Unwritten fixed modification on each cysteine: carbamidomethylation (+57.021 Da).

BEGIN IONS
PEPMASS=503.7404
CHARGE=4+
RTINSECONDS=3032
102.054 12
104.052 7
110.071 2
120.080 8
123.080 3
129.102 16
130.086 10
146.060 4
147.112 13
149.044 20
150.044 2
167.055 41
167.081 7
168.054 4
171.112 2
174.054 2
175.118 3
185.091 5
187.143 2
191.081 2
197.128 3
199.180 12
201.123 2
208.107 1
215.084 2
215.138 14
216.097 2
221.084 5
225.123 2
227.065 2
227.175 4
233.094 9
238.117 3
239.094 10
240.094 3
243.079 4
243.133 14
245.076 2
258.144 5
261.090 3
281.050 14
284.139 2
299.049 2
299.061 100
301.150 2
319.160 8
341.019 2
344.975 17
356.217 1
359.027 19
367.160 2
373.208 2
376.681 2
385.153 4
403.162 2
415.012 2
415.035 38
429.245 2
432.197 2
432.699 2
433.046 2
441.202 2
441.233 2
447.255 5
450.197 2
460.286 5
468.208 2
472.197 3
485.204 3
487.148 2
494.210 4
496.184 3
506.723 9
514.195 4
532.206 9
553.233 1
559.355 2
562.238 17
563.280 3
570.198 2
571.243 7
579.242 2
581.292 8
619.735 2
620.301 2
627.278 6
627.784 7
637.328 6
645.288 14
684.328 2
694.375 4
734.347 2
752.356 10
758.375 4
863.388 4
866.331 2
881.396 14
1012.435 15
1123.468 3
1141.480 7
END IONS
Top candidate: M(+15.99)GPTELLIEMEDW(+3.99)KGDK
Confidence in the match: leaning, 75%
Close rivals: MGP(+15.99)TELLIEMEDW(+3.99)KGDK - doubtful, 15%
Positional isomers that this scan does not fully resolve.
Species: Mus musculus; Neutral mass: 2010.932 Da
Ions assigned for the leading candidate: 102.054 imm(E); 104.052 imm(M); 129.102 y1-H2O; 130.086 y1-NH3; 147.112 y1; 238.117 b3-CH4SO; 301.150 y3-H2O; 319.160 y3; 356.217 internal ELL; 376.681 y6 2+; 385.153 b4-H2O; 403.162 b4; 429.245 y4-H2O; 432.197 y7-H2O 2+; 441.202 y7 2+; 441.233 internal PTEL; 447.255 y4; 468.208 b5-CH4SO; 506.723 y8 2+; 514.195 b5-H2O; 532.206 b5; 562.238 y9-H2O 2+; 571.243 y9 2+; 581.292 b6-CH4SO; 620.301 y5-NH3; 627.278 b6-H2O; 627.784 y10 2+; 637.328 y5; 645.288 b6; 684.328 y11 2+; 694.375 b7-CH4SO; 734.347 y6-H2O; 752.356 y6; 758.375 b7; 863.388 y7-H2O; 881.396 y7; 1012.435 y8; 1123.468 y9-H2O; 1141.480 y9

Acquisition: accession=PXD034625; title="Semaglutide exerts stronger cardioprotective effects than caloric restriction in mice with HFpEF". organism=Mus musculus. Digestion: trypsin. Fragment ions were generated by HCD.